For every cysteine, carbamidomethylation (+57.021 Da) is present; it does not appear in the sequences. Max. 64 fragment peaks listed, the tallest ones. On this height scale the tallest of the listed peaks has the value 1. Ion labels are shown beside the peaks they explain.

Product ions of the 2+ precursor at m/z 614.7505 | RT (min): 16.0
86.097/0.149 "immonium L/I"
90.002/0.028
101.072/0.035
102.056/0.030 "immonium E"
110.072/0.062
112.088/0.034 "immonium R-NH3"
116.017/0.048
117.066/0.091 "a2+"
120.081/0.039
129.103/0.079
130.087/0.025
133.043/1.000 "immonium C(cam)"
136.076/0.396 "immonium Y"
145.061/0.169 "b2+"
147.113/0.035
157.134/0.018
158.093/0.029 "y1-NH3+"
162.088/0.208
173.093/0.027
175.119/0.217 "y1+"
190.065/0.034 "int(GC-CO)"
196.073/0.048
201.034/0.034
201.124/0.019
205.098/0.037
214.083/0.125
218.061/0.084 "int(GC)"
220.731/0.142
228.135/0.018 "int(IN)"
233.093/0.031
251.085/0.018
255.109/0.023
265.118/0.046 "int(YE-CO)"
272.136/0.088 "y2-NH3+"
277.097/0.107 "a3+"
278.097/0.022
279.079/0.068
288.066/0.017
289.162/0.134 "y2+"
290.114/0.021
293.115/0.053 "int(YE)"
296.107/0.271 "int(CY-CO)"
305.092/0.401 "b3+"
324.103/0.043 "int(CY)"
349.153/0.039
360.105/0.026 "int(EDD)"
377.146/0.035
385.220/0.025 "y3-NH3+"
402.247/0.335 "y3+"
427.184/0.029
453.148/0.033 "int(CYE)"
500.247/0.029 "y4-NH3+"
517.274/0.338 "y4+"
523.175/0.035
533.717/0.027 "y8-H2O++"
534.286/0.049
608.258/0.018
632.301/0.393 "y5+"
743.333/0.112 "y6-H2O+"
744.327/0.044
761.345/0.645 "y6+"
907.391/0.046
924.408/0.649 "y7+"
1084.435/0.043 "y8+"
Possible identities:
* SGCYEDDINR	99%
Calculated monoisotopic mass: 1227.4826 Da
Backbone bonds with an ion: 8 of 9
From protein: Endoplasmin, putative (PF3D7_1222300, Q8I0V4)
Species: Plasmodium falciparum
Order not fixed by the main ion series: S1-G2

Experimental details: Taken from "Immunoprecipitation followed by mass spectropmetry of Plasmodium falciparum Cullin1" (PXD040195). Organism of origin: Plasmodium falciparum 3D7. Sample details: material: parasite lysate (asexual erythrocytic stages); genotype: PfCullin-1 GFP knock-in; treatment: GFP-Trap immunoprecipitation; time: asynchronous culture; medium: RPMI 1640-albumax with human erythrocytes; extract: GFP-Trap eluate, in-gel tryptic digest. Enzyme used for proteolysis: trypsin. The instrument was Q Exactive HF, and the fragmentation method was HCD.